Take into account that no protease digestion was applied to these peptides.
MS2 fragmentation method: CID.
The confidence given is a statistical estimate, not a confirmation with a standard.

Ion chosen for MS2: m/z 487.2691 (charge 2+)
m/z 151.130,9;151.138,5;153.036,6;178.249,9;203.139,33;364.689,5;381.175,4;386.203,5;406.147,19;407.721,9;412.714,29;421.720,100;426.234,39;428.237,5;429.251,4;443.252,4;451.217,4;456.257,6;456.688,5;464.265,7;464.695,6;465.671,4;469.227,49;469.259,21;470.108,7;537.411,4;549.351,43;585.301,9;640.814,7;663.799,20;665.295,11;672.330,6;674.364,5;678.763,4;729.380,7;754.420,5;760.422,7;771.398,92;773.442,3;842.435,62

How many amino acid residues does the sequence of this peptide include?
9 residues.

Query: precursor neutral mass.
First m/z − 1.00728, then × 2: 972.524 Da.

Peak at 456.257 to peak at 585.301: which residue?
It works out to 129.044, which fits glutamate (E) (residue mass 129.043).

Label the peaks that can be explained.
y2 (203.139) | b4 (456.257) | b5 (585.301) | b6 (672.330) | b7 (771.398) | b7 2+ (386.203) | b8 (842.435) | b8 2+ (421.720) | b8-H2O 2+ (412.714)

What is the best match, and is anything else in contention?
GRLEESVAL
Reliability: 99%